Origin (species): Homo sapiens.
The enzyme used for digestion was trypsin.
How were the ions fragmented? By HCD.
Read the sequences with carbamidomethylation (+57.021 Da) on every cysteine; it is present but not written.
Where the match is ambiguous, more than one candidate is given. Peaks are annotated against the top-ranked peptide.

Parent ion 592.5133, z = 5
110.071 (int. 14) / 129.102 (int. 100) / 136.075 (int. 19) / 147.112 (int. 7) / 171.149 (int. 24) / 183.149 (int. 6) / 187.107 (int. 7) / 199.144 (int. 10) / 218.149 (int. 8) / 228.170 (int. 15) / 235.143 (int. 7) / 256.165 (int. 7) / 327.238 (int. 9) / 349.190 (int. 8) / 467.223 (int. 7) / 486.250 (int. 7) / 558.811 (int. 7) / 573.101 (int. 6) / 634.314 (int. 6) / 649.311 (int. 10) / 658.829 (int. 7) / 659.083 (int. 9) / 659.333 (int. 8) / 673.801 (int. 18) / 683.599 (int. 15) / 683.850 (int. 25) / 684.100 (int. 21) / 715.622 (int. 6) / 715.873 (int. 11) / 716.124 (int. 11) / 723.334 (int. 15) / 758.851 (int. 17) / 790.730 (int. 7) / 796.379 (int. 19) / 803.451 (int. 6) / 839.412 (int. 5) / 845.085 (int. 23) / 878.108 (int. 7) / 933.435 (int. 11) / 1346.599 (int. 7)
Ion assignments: [(147.11, "y1 +K"), (218.15, "y2 +A"), (349.19, "y3 +M"), (486.25, "y4 +H"), (649.31, "y5 +Y"), (796.38, "y6 +F"), (933.44, "y7 +H"), (467.22, "y7^2"), (1346.60, "y10 +SYY"), (673.80, "y10^2"), (723.33, "y11^2 +V"), (758.85, "y12^2 +A"), (790.73, "y20^3"), (845.09, "y21^3 +Y"), (878.11, "y22^3 +V"), (228.17, "b2 +VK"), (327.24, "b3 +V"), (129.10, "y1-H2O"), (171.15, "int. VV-CO"), (187.11, "int. VS"), (199.14, "int. VV"), (110.07, "imm. H"), (136.08, "imm. Y")]
Possible identities: {"VKVVYVARNAKDVAVSYYHFYHMAK": "confident"}
Monoisotopic mass: 2957.5374 Da
Precursor mass error: -2.5 ppm
Intensity explained: 69%